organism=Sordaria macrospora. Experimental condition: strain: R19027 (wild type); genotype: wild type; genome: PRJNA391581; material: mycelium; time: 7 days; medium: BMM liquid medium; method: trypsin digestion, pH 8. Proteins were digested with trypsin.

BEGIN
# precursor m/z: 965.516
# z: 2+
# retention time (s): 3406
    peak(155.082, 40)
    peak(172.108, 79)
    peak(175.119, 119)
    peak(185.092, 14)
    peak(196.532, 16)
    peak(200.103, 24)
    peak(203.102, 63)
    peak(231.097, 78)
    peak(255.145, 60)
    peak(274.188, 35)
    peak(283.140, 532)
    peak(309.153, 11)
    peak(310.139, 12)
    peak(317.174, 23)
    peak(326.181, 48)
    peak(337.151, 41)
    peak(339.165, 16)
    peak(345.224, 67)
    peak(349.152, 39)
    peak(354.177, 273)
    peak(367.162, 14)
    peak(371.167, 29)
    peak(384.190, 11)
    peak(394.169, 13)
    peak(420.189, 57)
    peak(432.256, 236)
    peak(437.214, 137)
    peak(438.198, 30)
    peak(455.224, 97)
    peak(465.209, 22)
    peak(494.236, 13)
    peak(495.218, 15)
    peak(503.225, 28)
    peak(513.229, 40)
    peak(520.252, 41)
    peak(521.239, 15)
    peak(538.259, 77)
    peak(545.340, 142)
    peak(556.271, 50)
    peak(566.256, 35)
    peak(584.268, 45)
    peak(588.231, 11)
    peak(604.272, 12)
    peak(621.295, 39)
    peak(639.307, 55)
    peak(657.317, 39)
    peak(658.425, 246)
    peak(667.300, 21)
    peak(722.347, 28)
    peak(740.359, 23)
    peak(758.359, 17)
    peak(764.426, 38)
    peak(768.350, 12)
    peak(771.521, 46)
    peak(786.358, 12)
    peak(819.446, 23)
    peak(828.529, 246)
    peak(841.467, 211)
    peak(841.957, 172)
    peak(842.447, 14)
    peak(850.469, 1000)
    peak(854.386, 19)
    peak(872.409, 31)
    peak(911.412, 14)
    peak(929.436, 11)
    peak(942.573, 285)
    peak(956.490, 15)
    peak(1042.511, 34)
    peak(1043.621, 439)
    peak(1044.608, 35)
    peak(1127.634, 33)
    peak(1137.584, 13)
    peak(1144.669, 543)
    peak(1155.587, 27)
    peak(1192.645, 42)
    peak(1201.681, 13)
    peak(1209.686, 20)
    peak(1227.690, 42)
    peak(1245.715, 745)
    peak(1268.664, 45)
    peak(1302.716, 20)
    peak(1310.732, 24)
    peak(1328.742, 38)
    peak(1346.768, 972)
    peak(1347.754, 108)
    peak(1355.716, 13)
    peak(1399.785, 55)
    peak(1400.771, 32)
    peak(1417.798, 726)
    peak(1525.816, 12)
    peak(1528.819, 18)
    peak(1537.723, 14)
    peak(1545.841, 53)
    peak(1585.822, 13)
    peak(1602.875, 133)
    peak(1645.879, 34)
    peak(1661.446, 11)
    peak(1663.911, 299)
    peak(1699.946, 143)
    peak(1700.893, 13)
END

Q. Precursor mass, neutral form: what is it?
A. 1929.017 Da; that is (m/z − 1.00728) times 2.

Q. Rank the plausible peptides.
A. TEPGQATTTTNGILLSAVR - 0.99

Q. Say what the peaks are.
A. 155.082 = PG internal, 172.108 = QA-CO internal, 175.119 = y1, 200.103 = QA internal, 203.102 = a2, 231.097 = b2, 274.188 = y2, 283.140 = PGQ internal, 310.139 = b3-H2O, 345.224 = y3, 354.177 = PGQA internal, 367.162 = b4-H2O, 432.256 = y4, 455.224 = PGQAT internal, 495.218 = b5-H2O, 513.229 = b5, 545.340 = y5, 556.271 = a6, 566.256 = b6-H2O, 584.268 = b6, 658.425 = y6, 667.300 = b7-H2O, 764.426 = y15-H2O²⁺, 768.350 = b8-H2O, 786.358 = b8, 828.529 = y8, 841.467 = y17-H2O²⁺, 841.957 = y17-NH3²⁺, 850.469 = y17²⁺, 942.573 = y9, 1043.621 = y10, 1127.634 = y11-NH3, 1144.669 = y11, 1245.715 = y12, 1328.742 = y13-H2O, 1346.768 = y13, 1399.785 = y14-H2O, 1400.771 = y14-NH3, 1417.798 = y14, 1528.819 = y15-NH3, 1602.875 = y16, 1699.946 = y17

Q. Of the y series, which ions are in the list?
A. y1, y2, y3, y4, y5, y6, y8, y9, y10, y11, y12, y13, y14, y16 and y17.